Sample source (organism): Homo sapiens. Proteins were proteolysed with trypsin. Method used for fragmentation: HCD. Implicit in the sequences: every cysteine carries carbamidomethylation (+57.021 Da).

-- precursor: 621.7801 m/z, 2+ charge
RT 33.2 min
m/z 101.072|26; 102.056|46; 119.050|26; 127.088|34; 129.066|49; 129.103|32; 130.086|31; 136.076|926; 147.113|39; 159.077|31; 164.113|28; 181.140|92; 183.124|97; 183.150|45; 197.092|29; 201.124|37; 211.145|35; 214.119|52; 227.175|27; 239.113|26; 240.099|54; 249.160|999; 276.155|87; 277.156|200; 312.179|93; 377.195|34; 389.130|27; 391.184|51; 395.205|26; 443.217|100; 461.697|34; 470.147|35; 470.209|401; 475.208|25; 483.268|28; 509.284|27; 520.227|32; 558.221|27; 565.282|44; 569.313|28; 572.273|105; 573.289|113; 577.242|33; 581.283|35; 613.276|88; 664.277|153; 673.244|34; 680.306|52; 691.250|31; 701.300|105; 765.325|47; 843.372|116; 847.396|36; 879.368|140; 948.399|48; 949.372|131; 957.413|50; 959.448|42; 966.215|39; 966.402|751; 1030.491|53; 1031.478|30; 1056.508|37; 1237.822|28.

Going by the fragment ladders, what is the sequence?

The uncharged mass of the precursor at m/z 621.7801 (2+) is 1241.546 Da.

We read the y series from the C-terminus, starting from water plus a proton (19.018):
y1 147.113: +128.095 = K
y2 276.155: +129.042 = E
y3 391.184: +115.029 = D
y4 520.227: +129.043 = E
y5 577.242: +57.015 = G
y6 664.277: +87.035 = S
y7 765.325: +101.048 = T
y8 879.368: +114.043 = N
y9 966.402: +87.034 = S
Remainder from the last y ion to MH+: 276.15 = a gap consistent with L/I + Y

The steps fix {276.15}SNTSGEDEK, where a mass stands for residues that they leave open.

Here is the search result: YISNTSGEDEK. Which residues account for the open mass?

276.15 Da is YI, whose residues add up to 276.147.
The peptide's calculated mass is 1241.541 Da.

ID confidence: 0.99
Assignments: Imm-E 102.056, y1-H2O 129.103, y1-NH3 130.086, Imm-Y 136.076, y1 147.113, internal-IS 201.124, a2 249.160, y2 276.155, b2 277.156, internal-SGED 389.130, y3 391.184, y4 520.227, y5 577.242, y6 664.277, y7 765.325, y8 879.368, y9-H2O 948.399, y9 966.402